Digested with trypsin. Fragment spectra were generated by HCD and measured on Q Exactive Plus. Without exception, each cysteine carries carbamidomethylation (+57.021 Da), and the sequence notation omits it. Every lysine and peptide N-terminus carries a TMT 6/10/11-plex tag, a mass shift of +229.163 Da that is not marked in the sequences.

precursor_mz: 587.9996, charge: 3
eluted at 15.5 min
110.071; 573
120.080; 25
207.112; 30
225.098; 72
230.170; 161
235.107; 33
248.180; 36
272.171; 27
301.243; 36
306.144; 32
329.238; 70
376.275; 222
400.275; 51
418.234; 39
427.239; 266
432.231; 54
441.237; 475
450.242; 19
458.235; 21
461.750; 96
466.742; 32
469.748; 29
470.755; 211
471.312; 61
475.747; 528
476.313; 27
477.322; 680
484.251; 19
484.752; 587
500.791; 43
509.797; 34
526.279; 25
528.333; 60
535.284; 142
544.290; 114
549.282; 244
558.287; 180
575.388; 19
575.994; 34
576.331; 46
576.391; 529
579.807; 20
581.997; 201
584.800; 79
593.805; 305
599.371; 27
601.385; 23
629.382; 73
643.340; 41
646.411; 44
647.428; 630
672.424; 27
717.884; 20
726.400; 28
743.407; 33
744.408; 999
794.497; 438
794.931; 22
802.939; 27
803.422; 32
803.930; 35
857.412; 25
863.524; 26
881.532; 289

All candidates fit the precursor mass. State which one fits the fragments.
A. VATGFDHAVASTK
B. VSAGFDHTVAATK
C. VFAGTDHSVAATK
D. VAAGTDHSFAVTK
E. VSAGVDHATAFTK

D fits best. Number of matched b and y ions: 5 for A, 4 for B, 5 for C, 18 for D and 4 for E.

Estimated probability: 0.99
Fragment matches:
- 744.408: b6
- 477.322: y2
- 647.428: y4
- 484.752: b8^2
- 110.071: immonium H
- 576.391: y3
- 475.747: b8-H2O^2
- 441.237: b7^2
- 794.497: y5
- 593.805: b10^2
- 881.532: y6
- 549.282: b9-H2O^2
- 376.275: y1
- 581.997: precursor-H2O^3
- 558.287: b9^2
- 230.170: whole tag
- 584.800: b10-H2O^2
- 629.382: b5
- 225.098: internal HS
- 329.238: b1
- 471.312: b3
- 528.333: b4
- 432.231: b7-H2O^2
- 400.275: b2
- 500.791: y7-H2O^2
- 643.340: b11^2
- 301.243: a1
- 509.797: y7^2
- 235.107: internal SF
- 306.144: internal SFA
- 207.112: internal SF-CO
- 726.400: b6-H2O
- 863.524: y6-H2O
- 120.080: immonium F
- 601.385: a5